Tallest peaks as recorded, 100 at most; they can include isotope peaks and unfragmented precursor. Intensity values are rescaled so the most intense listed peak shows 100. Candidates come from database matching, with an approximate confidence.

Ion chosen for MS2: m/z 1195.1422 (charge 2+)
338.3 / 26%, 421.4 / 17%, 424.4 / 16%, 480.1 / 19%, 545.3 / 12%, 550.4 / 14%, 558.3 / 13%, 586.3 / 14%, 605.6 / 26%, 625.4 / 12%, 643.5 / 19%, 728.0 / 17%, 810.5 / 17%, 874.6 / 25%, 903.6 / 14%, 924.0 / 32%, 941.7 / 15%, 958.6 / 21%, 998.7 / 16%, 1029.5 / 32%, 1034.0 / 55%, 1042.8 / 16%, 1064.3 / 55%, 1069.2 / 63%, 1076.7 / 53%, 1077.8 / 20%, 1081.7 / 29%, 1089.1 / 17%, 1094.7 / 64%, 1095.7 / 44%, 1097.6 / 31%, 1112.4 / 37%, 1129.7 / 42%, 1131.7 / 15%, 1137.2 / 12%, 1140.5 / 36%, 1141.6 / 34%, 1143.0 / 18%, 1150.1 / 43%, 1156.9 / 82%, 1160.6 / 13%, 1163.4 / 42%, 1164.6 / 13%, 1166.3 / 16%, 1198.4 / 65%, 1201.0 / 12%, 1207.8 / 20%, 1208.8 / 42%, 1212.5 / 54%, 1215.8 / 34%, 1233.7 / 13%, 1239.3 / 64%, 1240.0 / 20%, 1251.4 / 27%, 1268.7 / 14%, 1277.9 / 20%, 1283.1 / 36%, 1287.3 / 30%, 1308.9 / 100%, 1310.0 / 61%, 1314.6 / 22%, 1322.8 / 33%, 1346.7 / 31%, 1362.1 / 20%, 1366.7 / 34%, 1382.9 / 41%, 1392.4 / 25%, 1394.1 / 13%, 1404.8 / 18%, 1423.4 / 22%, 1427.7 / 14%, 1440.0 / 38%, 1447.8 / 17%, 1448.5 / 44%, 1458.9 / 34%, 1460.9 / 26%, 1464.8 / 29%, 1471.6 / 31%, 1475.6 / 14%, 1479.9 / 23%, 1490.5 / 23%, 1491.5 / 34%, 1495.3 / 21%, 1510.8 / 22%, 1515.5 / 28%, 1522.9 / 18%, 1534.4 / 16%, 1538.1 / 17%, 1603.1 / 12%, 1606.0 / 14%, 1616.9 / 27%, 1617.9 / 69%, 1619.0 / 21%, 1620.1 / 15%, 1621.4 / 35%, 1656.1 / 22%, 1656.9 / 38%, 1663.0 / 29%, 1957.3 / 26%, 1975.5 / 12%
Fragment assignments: 605.6 y5, 874.6 y8, 1094.7 y10, 1207.8 y11, 1308.9 y12, 1617.9 y15, 586.3 b5, 643.5 b6, 1081.7 b10, 1404.8 y13-NH3, 338.3 b3-H2O, 625.4 b6-H2O, 1277.9 b12-H2O, 558.3 a5, 1095.7 y10 13C, 1310.0 y12 13C, 1619.0 y15 13C
Interpretation: KVQETGEPVITIGYGPDFAVLR
Estimated confidence: 90%
Mods: none
Theoretical neutral mass: 2388.2689 Da
Error: +0.4 ppm
Intensity explained: 20%
Bond coverage: 8 of 21
Order taken from the database: K1-T5, P8-I10, G13-Y14, G15-D17, F18-R22

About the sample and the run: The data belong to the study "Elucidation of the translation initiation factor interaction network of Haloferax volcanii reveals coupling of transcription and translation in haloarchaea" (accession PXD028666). The origin of the sample is Haloferax volcanii. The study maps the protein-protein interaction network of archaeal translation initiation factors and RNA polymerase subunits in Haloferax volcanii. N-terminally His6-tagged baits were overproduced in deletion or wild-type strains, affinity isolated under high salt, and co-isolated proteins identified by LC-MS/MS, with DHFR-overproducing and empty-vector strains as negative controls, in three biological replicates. Sample details: material: cytoplasmic extract, nickel affinity eluate; extract: His6-tag co-affinity isolation, tryptic digest. Digestion of the proteins employed trypsin. Fragment spectra were generated by CID and measured on LTQ Orbitrap Velos. The fragment scans are low resolution (about ±0.5 m/z).